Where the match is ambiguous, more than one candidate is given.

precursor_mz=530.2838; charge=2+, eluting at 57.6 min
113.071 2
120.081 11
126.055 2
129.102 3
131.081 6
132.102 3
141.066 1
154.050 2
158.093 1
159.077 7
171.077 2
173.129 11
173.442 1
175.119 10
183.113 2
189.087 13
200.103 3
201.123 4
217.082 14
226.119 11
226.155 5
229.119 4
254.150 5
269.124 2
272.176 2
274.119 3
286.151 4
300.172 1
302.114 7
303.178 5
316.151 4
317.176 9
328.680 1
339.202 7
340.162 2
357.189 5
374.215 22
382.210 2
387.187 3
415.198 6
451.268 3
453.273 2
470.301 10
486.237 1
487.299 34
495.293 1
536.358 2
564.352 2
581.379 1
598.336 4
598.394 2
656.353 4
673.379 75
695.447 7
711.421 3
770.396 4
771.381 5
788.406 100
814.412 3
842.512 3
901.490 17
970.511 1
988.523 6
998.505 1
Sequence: ASIDWLAQR
Confidence: 0.99
Elemental formula: C47H74N14O14 | Monoisotopic mass: 1058.5509 Da | Precursor error: +2.0 ppm
What each peak is: 788.406 -> y6, 673.379 -> y5, 487.299 -> y4, 374.215 -> y3, 901.490 -> y7, 173.129 -> int SI-CO, 175.119 -> y1, 302.114 -> int DW, 159.077 -> b2, 988.523 -> y8, 131.081 -> a2, 415.198 -> int IDW, 303.178 -> y2, 254.150 -> b3-H2O, 771.381 -> y6-NH3, 357.189 -> y3-NH3, 286.151 -> y2-NH3, 229.119 -> int ID, 201.123 -> int SI, 316.151 -> int SID, 656.353 -> y5-NH3, 770.396 -> y6-H2O, 274.119 -> int DW-CO, 200.103 -> int AQ, 387.187 -> b4, 272.176 -> int WL-CO, 183.113 -> int SI-H2O, 328.680 -> y5-NH3++, 141.066 -> b2-H2O, 158.093 -> y1-NH3, 300.172 -> int WL, 970.511 -> y8-H2O, 486.237 -> int DWLA
Further peaks fit a co-eluting peptide: SEFPKPQIL, charge 2, m/z 529.80; its peaks: 132.102 -> y1, 217.082 -> b2, 470.301 -> y4, 598.394 -> y5, 695.447 -> y6, 814.412 -> b7, 842.512 -> y7

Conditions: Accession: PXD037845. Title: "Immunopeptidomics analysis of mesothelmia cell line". The sample was sourced from Homo sapiens. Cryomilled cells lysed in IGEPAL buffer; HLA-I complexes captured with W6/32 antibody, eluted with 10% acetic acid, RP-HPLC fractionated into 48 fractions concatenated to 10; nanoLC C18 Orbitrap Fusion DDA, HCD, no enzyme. No protease was added before measurement. Mass spectrometer used: Orbitrap Fusion.